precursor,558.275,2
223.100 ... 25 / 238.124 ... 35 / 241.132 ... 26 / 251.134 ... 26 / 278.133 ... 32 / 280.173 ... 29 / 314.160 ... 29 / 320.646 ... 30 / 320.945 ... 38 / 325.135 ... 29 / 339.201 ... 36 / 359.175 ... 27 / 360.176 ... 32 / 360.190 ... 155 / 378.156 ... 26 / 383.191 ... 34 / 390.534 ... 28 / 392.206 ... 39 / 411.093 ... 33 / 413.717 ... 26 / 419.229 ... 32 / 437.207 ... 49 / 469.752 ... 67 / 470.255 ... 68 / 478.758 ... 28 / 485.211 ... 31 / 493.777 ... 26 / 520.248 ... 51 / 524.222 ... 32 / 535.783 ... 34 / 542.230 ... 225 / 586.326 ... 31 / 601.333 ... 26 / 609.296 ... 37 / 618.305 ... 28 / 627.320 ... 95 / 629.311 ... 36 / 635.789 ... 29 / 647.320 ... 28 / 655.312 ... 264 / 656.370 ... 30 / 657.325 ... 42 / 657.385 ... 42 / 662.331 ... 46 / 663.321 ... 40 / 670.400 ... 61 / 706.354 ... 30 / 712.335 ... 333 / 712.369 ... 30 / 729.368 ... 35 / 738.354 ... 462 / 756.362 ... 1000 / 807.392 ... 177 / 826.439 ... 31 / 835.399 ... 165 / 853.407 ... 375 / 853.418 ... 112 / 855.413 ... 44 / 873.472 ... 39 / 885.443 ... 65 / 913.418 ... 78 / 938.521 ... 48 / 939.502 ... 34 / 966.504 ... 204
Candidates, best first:
- AFEHGITPIM, 99%
Modifications: none
Explained intensity: 50%
Neutral mass: 1114.535 Da
Order taken from the database: A1-H4
Peak identities: 756.362 [b7] | 738.354 [b7-18] | 655.312 [b6] | 542.230 [b5] | 966.504 [b9] | 835.399 [b8-18] | 360.190 [y3] | 853.418 [b8] | 627.320 [a6] | 524.222 [b5-18] | 485.211 [b4]

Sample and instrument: Protease used: trypsin.